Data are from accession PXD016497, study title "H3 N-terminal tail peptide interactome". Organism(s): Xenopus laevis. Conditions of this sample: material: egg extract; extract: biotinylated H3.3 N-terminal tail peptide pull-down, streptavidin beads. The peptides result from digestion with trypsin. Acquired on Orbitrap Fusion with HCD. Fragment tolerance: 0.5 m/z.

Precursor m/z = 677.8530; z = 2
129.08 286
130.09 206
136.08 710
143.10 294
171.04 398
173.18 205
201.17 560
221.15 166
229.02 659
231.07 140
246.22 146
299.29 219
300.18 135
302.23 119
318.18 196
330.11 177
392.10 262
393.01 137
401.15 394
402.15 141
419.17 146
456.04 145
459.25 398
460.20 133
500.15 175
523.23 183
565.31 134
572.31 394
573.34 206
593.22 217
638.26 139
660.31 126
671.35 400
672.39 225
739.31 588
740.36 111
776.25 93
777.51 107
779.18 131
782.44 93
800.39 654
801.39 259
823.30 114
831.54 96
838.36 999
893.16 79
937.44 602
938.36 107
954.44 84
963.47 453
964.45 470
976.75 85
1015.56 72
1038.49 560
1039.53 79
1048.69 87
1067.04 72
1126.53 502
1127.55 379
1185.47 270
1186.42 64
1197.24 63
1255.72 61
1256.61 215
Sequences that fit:
1. VEYYEVLGVQR: 99%
Mods: none
Calculated mass: 1353.6929 Da
Precursor mass error: -1.0 ppm
Matched intensity: 41%
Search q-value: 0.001
Observed mass: 1353.691 Da
Order not shown by the fragments: V9-R11
Fragment matches:
136.08  immonium Y
201.17  a2
229.02  b2
392.10  b3
401.15  y7^2
402.15  y3
459.25  y4
460.20  y4 iso1
572.31  y5
671.35  y6
672.39  y6 iso1
800.39  y7
801.39  y7 iso1
963.47  y8
1126.53  y9
1127.55  y9 iso1
1255.72  y10